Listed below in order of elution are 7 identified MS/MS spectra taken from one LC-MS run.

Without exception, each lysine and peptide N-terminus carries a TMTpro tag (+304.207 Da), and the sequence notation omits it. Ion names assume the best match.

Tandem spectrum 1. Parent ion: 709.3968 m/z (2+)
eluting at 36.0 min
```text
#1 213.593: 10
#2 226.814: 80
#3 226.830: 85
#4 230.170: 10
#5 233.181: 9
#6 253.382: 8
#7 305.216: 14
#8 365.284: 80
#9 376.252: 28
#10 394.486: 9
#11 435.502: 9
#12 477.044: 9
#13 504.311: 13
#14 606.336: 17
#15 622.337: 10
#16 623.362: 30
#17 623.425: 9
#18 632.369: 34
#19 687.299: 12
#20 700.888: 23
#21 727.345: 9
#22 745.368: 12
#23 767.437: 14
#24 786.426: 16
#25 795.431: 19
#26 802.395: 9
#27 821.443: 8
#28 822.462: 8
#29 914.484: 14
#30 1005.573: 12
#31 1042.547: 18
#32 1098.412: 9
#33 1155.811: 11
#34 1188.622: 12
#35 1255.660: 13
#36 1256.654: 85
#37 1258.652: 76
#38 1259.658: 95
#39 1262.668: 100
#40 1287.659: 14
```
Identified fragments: {"y5": 623.362, "y6 +Y": 786.426, "y7 +Q": 914.484, "y8 +Q": 1042.547, "b1 +A": 376.252, "b2 +Q": 504.311, "b3 +Q": 632.369, "b4 +Y": 795.431, "b6 +PL": 1005.573, "b8++ +HT": 622.337, "y5-NH3": 606.336, "a4": 767.437, "parent-NH3++": 700.888, "whole tag": 305.216}
Peptide: AQQYPLHTR, very high, 99%
PTMs: only the fixed ones | Calculated mass: 1416.7798 Da | Protein match: PtrB protein (ptrB, Q6MII2)

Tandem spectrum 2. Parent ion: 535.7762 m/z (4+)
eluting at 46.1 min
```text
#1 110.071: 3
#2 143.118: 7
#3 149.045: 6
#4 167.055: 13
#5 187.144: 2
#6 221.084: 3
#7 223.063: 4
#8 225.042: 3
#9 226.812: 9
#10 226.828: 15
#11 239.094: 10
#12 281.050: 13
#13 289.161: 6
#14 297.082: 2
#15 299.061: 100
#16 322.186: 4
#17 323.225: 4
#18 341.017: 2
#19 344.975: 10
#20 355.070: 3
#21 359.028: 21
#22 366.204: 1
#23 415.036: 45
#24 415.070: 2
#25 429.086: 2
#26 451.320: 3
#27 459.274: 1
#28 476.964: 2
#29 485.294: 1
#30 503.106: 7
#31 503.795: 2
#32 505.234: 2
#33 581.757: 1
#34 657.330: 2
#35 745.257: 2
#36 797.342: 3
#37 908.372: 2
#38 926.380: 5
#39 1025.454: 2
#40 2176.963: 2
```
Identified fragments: {"y2 +NR": 289.161, "y4 +TD": 505.234, "y6 +YE": 797.342, "y7 +E": 926.380, "y8 +V": 1025.454, "y9++ +H": 581.757, "y7-H2O": 908.372, "immonium H": 110.071}
Peptide: GITISTTHVEYETDNR, high, 90%
PTMs: only the fixed ones | Calculated mass: 2139.0769 Da | Protein match: Elongation factor Tu (tuf, Q6MJ00)

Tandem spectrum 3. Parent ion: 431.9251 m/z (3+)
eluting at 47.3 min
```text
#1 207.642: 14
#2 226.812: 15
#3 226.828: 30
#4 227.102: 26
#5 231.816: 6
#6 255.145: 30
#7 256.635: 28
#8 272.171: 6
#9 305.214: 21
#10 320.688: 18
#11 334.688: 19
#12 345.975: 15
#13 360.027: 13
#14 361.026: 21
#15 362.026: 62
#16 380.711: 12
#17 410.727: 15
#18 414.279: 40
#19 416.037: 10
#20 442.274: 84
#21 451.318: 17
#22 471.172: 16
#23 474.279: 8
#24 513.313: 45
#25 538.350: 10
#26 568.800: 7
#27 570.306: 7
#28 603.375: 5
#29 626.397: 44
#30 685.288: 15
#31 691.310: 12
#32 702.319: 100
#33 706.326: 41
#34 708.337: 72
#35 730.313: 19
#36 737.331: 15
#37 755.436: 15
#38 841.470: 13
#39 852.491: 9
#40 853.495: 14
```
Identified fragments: {"y2 +PR": 272.171, "y5 +AGI": 513.313, "y6 +I": 626.397, "y7 +E": 755.436, "b1 +H": 442.274, "b3++ +PE": 334.688, "b5 +IA": 852.491, "y2-NH3": 255.145, "a1": 414.279, "whole tag": 305.214}
Peptide: HPEIAGIPR, very high, 99%
PTMs: only the fixed ones | Calculated mass: 1292.7526 Da | Protein match: tRNA-uridine aminocarboxypropyltransferase (Bd1389, Q6MN72)

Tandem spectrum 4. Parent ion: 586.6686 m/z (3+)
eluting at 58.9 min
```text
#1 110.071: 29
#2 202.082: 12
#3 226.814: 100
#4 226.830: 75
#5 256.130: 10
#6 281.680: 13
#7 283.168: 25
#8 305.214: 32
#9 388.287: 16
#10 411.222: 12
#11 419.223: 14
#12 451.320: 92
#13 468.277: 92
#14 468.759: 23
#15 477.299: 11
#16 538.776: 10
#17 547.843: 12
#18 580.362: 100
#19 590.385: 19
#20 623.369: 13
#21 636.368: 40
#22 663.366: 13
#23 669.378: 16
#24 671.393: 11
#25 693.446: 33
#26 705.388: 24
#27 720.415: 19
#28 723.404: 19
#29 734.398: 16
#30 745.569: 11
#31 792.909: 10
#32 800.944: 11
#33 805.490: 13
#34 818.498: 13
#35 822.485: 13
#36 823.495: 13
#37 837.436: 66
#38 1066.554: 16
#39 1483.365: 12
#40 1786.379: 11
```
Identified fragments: {"y1 +K": 451.320, "y2 +E": 580.362, "y3 +I": 693.446, "y4 +E": 822.485, "b1 +Y": 468.277, "b3 +PA": 636.368, "b4 +S": 723.404, "b5 +N": 837.436, "y2-H2O++": 281.680, "b4-H2O": 705.388, "internal-SN": 202.082, "internal-PAS": 256.130, "whole tag": 305.214, "y4 iso1": 823.495}
Peptide: YPASNVEIEK, very high, 99%
PTMs: only the fixed ones | Calculated mass: 1756.9856 Da | Protein match: Uncharacterized protein (Bd3018, Q6MIX7)

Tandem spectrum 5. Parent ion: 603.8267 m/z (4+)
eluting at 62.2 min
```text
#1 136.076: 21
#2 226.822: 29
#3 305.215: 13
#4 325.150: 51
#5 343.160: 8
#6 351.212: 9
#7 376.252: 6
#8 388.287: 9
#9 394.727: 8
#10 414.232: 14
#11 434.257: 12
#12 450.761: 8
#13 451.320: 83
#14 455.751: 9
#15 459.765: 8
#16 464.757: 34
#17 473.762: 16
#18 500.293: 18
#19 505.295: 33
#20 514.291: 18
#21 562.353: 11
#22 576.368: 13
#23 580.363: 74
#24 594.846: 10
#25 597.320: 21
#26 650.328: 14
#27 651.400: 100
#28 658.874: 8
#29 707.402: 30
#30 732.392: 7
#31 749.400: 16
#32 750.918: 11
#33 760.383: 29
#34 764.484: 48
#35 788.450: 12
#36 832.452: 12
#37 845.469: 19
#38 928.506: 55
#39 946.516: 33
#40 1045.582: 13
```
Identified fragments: {"y10++": 594.846, "y11++ +Q": 658.874, "y12++ +P": 707.402, "y13++ +S": 750.918, "y14++ +Y": 832.452, "b1 +E": 434.257, "b3 +ES": 650.328, "b4 +V": 749.400, "immonium Y": 136.076, "whole tag": 305.215}
Peptide: EESVYSPQGSVLLRPQYR, high, 90%
PTMs: only the fixed ones | Calculated mass: 2411.2770 Da | Protein match: Uncharacterized protein (Bd3701, Q6MH57)

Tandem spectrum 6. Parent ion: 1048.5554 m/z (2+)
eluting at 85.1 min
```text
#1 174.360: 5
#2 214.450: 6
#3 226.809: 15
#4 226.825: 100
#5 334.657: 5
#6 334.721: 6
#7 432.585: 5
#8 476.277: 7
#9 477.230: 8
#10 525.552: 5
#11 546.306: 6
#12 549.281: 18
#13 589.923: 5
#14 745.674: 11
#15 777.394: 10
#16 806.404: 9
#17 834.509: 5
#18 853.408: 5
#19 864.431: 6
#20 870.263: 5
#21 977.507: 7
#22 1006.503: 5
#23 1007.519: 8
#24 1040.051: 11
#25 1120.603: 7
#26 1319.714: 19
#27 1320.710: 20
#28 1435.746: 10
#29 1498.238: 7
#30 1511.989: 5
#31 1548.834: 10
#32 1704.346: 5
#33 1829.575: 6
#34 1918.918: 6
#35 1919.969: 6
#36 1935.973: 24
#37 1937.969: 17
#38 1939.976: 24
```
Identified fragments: {"y4": 476.277, "y7 +SNE": 806.404, "y9 +SL": 1006.503, "y12 +SLL": 1319.714, "b2 +ED": 549.281, "b4 +ID": 777.394, "b5 +S": 864.431, "b6 +L": 977.507, "parent-NH3++": 1040.051, "y12 iso1": 1320.710}
Peptide: EDIDSLLSLSNESLTR, high, 90%
PTMs: only the fixed ones | Calculated mass: 2095.0969 Da | Protein match: Aconitate hydratase (acnA, Q6MIH9)

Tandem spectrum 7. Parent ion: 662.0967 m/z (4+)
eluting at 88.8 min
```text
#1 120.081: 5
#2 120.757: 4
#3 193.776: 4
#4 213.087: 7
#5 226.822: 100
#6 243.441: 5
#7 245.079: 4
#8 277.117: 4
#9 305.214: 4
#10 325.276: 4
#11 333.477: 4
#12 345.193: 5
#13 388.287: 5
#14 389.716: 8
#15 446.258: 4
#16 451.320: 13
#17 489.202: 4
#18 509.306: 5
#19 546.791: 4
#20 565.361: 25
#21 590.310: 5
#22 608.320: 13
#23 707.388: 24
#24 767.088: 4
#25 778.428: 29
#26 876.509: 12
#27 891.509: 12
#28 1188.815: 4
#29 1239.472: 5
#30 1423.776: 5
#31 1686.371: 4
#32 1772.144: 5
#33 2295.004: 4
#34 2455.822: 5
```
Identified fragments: {"y1 +K": 451.320, "y2 +N": 565.361, "y5 +PDV": 876.509, "b3 +ESS": 608.320, "b4 +V": 707.388, "b5 +A": 778.428, "b6 +L": 891.509, "b3-H2O": 590.310, "internal-LMED": 489.202, "immonium F": 120.081, "whole tag": 305.214}
Peptide: ESSVALMEDLFENPDVNK, high, 90%
PTMs: only the fixed ones | Calculated mass: 2644.3551 Da | Protein match: HD-GYP hydrolase domain containing protein (Bd2325, Q6MKR0)

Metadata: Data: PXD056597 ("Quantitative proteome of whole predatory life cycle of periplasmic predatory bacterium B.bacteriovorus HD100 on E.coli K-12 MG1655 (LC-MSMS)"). Material from Bdellovibrio bacteriovorus HD100 was analysed. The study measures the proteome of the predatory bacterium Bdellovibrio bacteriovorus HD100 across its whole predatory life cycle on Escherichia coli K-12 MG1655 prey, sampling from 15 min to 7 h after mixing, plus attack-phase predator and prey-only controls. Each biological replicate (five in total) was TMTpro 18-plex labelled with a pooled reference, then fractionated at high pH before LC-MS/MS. Conditions of this sample: strain: HD100 and K-12 MG1655; material: cell pellet; genotype: wild type; medium: Ca/HEPES buffer. The proteins had been digested by trypsin. Instrument used: Orbitrap Fusion Lumos.